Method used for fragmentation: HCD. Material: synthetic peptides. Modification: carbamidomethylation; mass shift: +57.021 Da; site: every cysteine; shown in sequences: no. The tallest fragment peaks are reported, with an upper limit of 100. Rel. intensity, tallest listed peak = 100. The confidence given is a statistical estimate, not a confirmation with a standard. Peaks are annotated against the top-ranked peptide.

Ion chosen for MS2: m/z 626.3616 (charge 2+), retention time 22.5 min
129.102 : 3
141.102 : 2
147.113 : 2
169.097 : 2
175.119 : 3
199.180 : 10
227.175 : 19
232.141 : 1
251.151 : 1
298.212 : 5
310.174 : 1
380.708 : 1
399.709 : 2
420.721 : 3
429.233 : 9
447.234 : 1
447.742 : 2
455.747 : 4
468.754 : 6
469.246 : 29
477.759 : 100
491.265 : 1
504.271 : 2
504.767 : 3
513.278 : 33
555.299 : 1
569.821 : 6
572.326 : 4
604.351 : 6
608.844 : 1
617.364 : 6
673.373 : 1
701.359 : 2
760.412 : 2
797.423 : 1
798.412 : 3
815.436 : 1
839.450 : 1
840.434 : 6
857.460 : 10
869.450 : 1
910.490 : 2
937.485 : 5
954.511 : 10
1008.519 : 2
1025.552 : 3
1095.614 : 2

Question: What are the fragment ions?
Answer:
- y1, 175.119
- y2, 232.141
- y5, 572.326
- y6, 673.373
- y7, 760.412
- y7++, 380.708
- y8, 857.460
- y8++, 429.233
- y9, 954.511
- y9++, 477.759
- y10, 1025.552
- y10++, 513.278
- y11++, 569.821
- b2, 227.175
- b3, 298.212
- y5-NH3, 555.299
- y8-H2O, 839.450
- y8-NH3, 840.434
- y8-NH3++, 420.721
- y9-NH3, 937.485
- y9-H2O++, 468.754
- y9-NH3++, 469.246
- y10-NH3, 1008.519
- y10-H2O++, 504.271
- y10-NH3++, 504.767
- a2, 199.180
- int(AP-CO), 141.102
- int(AP), 169.097

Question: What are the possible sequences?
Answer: LLAPPSTPSRGR (99%)

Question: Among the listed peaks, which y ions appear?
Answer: y1, y2, y5, y6, y7, y8, y9, y10 and y11.

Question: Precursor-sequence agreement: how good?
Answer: That is an error of -0.7 ppm, since the calculated m/z is 626.3620.

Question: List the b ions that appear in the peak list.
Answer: b2 and b3.

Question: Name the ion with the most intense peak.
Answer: m/z 477.759 represents y9++, namely the last 9 residues (PPSTPSRGR), charge 2+.